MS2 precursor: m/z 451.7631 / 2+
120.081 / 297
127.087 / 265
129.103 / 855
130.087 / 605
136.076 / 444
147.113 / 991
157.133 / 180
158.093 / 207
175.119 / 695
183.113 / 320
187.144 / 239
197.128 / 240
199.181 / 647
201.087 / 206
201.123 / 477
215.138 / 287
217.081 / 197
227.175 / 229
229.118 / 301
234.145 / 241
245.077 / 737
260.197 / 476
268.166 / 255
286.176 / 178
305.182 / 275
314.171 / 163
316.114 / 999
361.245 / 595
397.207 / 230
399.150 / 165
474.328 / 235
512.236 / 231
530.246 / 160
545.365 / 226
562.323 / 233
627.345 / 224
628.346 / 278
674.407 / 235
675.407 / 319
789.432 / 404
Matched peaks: y1 147.113 | y2 260.197 | y3 361.245 | y4 474.328 | y5 545.365 | y6 674.407 | y7 789.432 | b2 229.118 | y1-H2O 129.103 | y1-NH3 130.087 | a2 201.123 | int(ALT-H2O) 268.166 | int(ALT) 286.176 | int(EAL) 314.171 | int(DEA) 316.114
Likeliest peptide: IDEALTLK
How sure: secure
Mods: none | Molecular formula: C40H71N9O14 | Calculated monoisotopic mass: 901.5120 Da | Error: -0.4 ppm | Explained intensity: 48% | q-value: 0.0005 | From protein: Ribosome-recycling factor (frr, B4F2D0) | Residues: 171-178 | Organism: Proteus mirabilis | Order not fixed by the main ion series: none

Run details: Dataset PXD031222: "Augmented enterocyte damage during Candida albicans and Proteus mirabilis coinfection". Species listed for the study: Candida albicans and Proteus mirabilis HI4320. Proteins were cut into peptides with trypsin. Instrument: Q Exactive HF.